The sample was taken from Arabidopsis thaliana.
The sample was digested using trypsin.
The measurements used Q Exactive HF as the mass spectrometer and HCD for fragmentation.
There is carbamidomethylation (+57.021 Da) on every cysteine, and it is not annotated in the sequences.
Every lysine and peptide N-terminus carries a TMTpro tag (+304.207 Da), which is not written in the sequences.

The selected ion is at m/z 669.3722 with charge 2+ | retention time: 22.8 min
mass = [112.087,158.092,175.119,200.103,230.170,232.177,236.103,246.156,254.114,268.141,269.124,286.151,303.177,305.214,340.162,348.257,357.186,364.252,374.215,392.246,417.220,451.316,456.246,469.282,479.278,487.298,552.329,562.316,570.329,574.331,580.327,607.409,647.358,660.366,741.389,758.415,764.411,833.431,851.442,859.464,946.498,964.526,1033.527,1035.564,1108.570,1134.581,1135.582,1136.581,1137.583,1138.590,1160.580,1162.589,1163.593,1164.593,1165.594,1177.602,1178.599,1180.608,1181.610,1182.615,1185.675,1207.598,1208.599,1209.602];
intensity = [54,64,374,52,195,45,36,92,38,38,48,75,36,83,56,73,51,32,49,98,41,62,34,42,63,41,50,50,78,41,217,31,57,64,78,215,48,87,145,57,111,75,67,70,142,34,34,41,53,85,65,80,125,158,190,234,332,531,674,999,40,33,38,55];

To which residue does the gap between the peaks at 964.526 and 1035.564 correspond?
The gap comes to 71.038. The residue that fits is alanine (A), residue mass 71.037.

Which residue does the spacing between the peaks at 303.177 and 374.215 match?
The spacing comes out at 71.038. That corresponds to alanine (A), residue mass 71.037.

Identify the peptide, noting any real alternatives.
SSTPSSLAQR (99%)

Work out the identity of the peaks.
y1 at 175.119, y2 at 303.177, y3 at 374.215, y4 at 487.298, y5 at 574.331, y7 at 758.415, y8 at 859.464, y9 at 946.498, b1 at 392.246, b2 at 479.278, b3 at 580.327, b5 at 764.411, b6 at 851.442, b7 at 964.526, b8 at 1035.564, y1-NH3 at 158.092, y2-NH3 at 286.151, y3-NH3 at 357.186, y7-NH3 at 741.389, b3-H2O at 562.316, b6-H2O at 833.431, a1 at 364.252, a3 at 552.329, parent-H2O 2+ at 660.366, internal PSSLA at 456.246, imm R-NH3 at 112.087, whole tag at 305.214

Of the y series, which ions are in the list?
y1, y2, y3, y4, y5, y7, y8 and y9.

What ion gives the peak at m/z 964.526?
The peak at m/z 964.526 is b7: the first 7 residues (SSTPSSL), charge 1+.

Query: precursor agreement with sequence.
The m/z should be 669.3708 in theory, so the error is +2.0 ppm.